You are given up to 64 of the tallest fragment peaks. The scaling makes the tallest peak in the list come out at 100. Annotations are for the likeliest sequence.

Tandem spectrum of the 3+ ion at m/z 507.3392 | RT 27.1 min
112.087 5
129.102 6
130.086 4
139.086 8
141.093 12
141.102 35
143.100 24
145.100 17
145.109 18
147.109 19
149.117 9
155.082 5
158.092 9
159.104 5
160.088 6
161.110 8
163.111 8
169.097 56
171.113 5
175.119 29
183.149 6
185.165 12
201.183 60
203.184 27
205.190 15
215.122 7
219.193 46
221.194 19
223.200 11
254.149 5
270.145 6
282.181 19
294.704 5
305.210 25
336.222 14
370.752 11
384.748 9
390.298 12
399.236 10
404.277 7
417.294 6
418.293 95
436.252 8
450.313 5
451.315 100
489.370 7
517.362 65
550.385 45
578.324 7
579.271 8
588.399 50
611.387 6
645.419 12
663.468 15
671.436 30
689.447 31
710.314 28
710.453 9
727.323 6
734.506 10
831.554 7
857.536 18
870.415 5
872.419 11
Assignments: 451.32 = y1, 418.29 = b1, 517.36 = b2, 169.10 = int PA, 588.40 = b3, 550.39 = y2, 141.10 = int PA-CO, 689.45 = b4, 671.44 = b4-H2O, 305.21 = whole tag, 282.18 = int PAL, 857.54 = b6, 663.47 = y3, 390.30 = a1, 734.51 = y4, 489.37 = a2, 831.55 = y5, 270.15 = int ATP, 171.11 = int VA
Plausible peptides:
- (itraq8)-LVATPALVK(itraq8) (0.99)
Precursor error: -0.1 ppm; Explained intensity: 53%; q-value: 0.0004; Protein: Adaptive-response sensory kinase SasA (sasA, B0JK50); Species: Microcystis aeruginosa; Neutral mass: 1518.996 Da

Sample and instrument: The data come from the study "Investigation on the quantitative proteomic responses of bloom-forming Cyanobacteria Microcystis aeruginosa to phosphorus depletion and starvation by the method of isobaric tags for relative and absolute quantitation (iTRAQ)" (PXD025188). Organism of origin: Microcystis aeruginosa. Cleaved with trypsin. Note that the data were acquired on Q Exactive HF with HCD fragmentation.